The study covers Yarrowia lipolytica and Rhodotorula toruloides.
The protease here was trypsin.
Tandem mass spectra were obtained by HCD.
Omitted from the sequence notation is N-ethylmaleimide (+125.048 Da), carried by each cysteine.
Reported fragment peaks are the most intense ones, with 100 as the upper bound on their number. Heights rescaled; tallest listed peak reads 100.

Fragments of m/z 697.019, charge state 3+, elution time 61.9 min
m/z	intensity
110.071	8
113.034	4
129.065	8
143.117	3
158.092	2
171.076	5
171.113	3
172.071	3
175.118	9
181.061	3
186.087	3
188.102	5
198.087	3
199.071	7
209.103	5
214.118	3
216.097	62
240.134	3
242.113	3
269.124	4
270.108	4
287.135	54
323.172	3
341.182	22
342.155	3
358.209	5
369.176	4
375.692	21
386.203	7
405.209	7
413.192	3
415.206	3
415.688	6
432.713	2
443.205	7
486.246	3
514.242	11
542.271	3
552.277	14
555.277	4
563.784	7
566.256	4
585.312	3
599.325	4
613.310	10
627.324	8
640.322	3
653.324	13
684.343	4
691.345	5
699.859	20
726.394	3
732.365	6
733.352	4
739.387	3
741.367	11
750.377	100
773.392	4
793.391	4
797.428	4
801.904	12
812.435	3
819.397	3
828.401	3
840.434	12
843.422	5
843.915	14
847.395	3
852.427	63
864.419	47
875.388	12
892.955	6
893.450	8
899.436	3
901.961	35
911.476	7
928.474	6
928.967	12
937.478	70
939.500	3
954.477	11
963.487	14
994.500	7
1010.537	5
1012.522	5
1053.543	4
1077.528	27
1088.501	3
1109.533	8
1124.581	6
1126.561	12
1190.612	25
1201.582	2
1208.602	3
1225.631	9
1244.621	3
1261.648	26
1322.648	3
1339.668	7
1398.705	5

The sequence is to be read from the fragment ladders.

The precursor is at m/z 697.019, its charge is 3+, and its neutral mass is 2088.035 Da.

y series, reading in from the C-terminus, initial value water plus a proton (19.018):
y1 175.118: +156.100 = R
y3 405.209: +230.091 = a gap that fits E + T, or M + V (order open)
y4 552.277: +147.068 = F
y5 653.324: +101.047 = T
y6 750.377: +97.053 = P
y7 864.419: +114.042 = N
y8 963.487: +99.068 = V
y9 1077.528: +114.041 = N
y10 1190.612: +113.084 = L/I
y11 1261.648: +71.036 = A
y12 1398.705: +137.057 = H
From the end of the y ladder to the whole peptide (MH+): 690.34 = an unassigned stretch

b ions read from the N-terminal end; the starting point is a proton (1.007):
b2 216.097: +215.090 = a gap that fits N + T, or Q + S (order open)
b3 287.135: +71.038 = A
b4 386.203: +99.068 = V
b? 691.345: +305.142 = an unassigned stretch
b? 828.401: +137.056 = H
b? 899.436: +71.035 = A
b? 1012.522: +113.086 = L/I
b? 1126.561: +114.039 = N
b? 1225.631: +99.070 = V
b? 1339.668: +114.037 = N

These steps get as far as {215.090}AV{305.142}HALNVNPTF{230.091}R, leaving the gaps open. Each L may be isoleucine.

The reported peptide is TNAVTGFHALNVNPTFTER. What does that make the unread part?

TN weighs 215.091, for the gap of 215.090.
TGF weighs 305.138, for the gap of 305.142.
TE weighs 230.090, for the gap of 230.091.
Total: 2088.039 Da calculated, 2088.035 Da from the precursor.

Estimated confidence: 99%
Interpreted peaks: 175.12 (y1), 405.21 (y3), 552.28 (y4), 653.32 (y5), 750.38 (y6), 375.69 (y6++), 864.42 (y7), 432.71 (y7++), 963.49 (y8), 1077.53 (y9), 1190.61 (y10), 1261.65 (y11), 1398.71 (y12), 699.86 (y12++), 773.39 (y13++), 801.90 (y14++), 852.43 (y15++), 901.96 (y16++), 937.48 (y17++), 994.50 (y18++), 216.10 (b2), 287.14 (b3), 386.20 (b4), 691.35 (b7), 828.40 (b8), 899.44 (b9), 1012.52 (b10), 1126.56 (b11), 563.78 (b11++), 1225.63 (b12), 1339.67 (b13), 893.45 (b17++), 158.09 (y1-NH3), 732.37 (y6-H2O), 733.35 (y6-NH3), 847.40 (y7-NH3), 1244.62 (y11-NH3), 793.39 (y14-NH3++), 843.42 (y15-H2O++), 843.92 (y15-NH3++), 892.96 (y16-H2O++), 928.47 (y17-H2O++), 928.97 (y17-NH3++), 198.09 (b2-H2O), 199.07 (b2-NH3), 269.12 (b3-H2O), 270.11 (b3-NH3), 369.18 (b4-NH3), 1109.53 (b11-NH3), 555.28 (b11-NH3++), 1208.60 (b12-NH3), 1322.65 (b13-NH3), 188.10 (a2), 358.21 (a4), 143.12 (internal AV-CO), 171.11 (internal AV), 186.09 (internal NA), 209.10 (internal HA), 214.12 (internal NV), 342.16 (internal GFH), 413.19 (internal GFHA), 443.21 (internal TGFH), 110.07 (imm. H)